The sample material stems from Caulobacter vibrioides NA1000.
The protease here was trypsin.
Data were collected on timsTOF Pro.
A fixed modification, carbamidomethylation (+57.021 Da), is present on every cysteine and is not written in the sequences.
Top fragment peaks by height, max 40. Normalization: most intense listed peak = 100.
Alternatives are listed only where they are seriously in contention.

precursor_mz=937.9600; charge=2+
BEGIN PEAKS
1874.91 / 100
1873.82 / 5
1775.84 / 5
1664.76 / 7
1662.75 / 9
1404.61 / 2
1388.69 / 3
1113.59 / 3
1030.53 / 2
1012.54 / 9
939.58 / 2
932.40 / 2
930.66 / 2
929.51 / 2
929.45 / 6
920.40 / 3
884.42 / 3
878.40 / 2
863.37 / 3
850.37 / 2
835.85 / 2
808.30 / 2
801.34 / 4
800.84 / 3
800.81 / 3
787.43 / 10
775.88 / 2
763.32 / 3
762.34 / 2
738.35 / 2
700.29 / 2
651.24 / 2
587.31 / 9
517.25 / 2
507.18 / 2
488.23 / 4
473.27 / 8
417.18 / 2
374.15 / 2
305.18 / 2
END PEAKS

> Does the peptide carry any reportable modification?
No modification to report.

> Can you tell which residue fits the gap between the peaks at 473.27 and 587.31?
Measured gap 114.04 versus residue mass 114.04: a match to asparagine (N).

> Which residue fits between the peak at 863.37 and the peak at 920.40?
Spacing 57.03 -> glycine (G), residue mass 57.02.

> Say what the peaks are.
| m/z | ion |
|---|---|
| 305.18 | y(3) +TGK |
| 473.27 | y(5) +PA |
| 587.31 | y(6) +N |
| 787.43 | y(8) +SI |
| 1012.54 | y(11) +GPA |
| 1113.59 | y(12) +T |
| 1388.69 | y(15) +MGS |
| 1662.75 | y(18) +GGC |
| 1775.84 | y(19) +I |
| 863.37 | b(9) |
| 920.40 | b(10) +G |
| 929.45 | precursor-NH3^2+ |
| 1874.91 | precursor |

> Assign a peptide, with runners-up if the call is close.
VIGGCMGSTGPASINPATGK
Certainty: 99%

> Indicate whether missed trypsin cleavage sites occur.
The peptide contains none.

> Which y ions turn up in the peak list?
y3, y5, y6, y8, y11, y12, y15, y18 and y19.

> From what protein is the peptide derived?
Homoserine O-acetyltransferase (metXA, B8GZZ0), residues 99 to 118.